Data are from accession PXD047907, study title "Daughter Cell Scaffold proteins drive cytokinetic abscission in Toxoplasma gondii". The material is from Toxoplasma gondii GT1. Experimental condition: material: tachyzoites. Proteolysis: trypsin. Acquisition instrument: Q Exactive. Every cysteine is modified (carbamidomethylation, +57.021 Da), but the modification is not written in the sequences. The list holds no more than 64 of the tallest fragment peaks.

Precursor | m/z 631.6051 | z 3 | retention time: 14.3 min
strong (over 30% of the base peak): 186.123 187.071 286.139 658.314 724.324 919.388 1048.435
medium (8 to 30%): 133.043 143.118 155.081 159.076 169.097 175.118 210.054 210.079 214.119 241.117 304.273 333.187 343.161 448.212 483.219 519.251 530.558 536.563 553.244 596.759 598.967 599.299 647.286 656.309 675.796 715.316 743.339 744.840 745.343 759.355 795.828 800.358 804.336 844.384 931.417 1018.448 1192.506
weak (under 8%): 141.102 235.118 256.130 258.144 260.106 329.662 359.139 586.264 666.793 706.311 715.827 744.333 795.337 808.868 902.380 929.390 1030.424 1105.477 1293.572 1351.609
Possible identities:
#1 DAVCPGTSSSSTSHADASR (confidence 99%)
PTMs: only the fixed ones | Monoisotopic mass: 1891.7966 Da | Precursor error: -1.7 ppm | Share of listed intensity explained: 53% | Backbone bonds with an ion: 16 of 18 | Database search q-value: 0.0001 | Species: Toxoplasma gondii
Fragment annotation:
| m/z | ion |
|---|---|
| 133.043 | C(cam) immonium |
| 155.081 | internal-PG |
| 159.076 | a2 |
| 175.118 | y1 |
| 187.071 | b2 |
| 256.130 | internal-PGT |
| 258.144 | a3 |
| 260.106 | internal-VC |
| 286.139 | b3 |
| 333.187 | y3 |
| 343.161 | internal-PGTS |
| 448.212 | y4 |
| 519.251 | y5 |
| 536.563 | y16^3 |
| 553.244 | y11^2 |
| 596.759 | y12^2 |
| 647.286 | y13^2 |
| 656.309 | y6 |
| 666.793 | y14-H2O^2 |
| 675.796 | y14^2 |
| 715.316 | y15-H2O^2 |
| 724.324 | y15^2 |
| 743.339 | y7 |
| 795.337 | y16-H2O^2 |
| 795.828 | y16-NH3^2 |
| 804.336 | y16^2 |
| 844.384 | y8 |
| 931.417 | y9 |
| 1018.448 | y10 |
| 1105.477 | y11 |
| 1192.506 | y12 |
| 1293.572 | y13 |